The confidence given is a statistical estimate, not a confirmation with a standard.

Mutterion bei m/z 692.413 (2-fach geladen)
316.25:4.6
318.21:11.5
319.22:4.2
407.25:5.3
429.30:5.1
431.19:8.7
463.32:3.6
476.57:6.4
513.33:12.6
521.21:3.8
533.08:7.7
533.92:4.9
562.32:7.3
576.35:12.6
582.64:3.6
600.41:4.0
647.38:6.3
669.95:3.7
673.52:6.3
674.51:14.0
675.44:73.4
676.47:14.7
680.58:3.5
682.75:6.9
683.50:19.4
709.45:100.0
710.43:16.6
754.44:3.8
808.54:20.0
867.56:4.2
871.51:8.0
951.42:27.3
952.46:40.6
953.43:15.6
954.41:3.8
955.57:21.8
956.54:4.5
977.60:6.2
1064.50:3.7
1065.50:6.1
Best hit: AIMIFVPVPQLR [confident, 99%]
Elemental formula: C66H110N16O14S
Calculated monoisotopic mass: 1382.8108 Da
Share of listed intensity explained: 61%
Bond coverage: 6 of 11
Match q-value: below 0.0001
Labelled peaks:
316.25:4.6 (b3)
318.21:11.5 (none)
319.22:4.2 (none)
407.25:5.3 (none)
429.30:5.1 (b4)
431.19:8.7 (none)
463.32:3.6 (none)
476.57:6.4 (none)
513.33:12.6 (y4)
521.21:3.8 (none)
533.08:7.7 (none)
533.92:4.9 (none)
562.32:7.3 (none)
576.35:12.6 (b5)
582.64:3.6 (none)
600.41:4.0 (y10++)
647.38:6.3 (a6)
669.95:3.7 (none)
673.52:6.3 (none)
674.51:14.0 (none)
675.44:73.4 (b6)
676.47:14.7 (b6 M+1)
680.58:3.5 (none)
682.75:6.9 (none)
683.50:19.4 (parent-H2O++)
709.45:100.0 (y6)
710.43:16.6 (y6 M+1)
754.44:3.8 (b7-H2O)
808.54:20.0 (y7)
867.56:4.2 (none)
871.51:8.0 (b8)
951.42:27.3 (none)
952.46:40.6 (none)
953.43:15.6 (none)
954.41:3.8 (none)
955.57:21.8 (y8)
956.54:4.5 (y8 M+1)
977.60:6.2 (none)
1064.50:3.7 (none)
1065.50:6.1 (none)

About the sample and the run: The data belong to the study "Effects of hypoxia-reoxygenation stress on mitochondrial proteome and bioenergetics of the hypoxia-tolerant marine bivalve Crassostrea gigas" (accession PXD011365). The sample is from Magallana gigas. The sample: material: gill mitochondria; extract: phosphoprotein-enriched mitochondrial proteins. Digestion enzyme: trypsin. The fragment scans are low resolution (about ±0.5 m/z).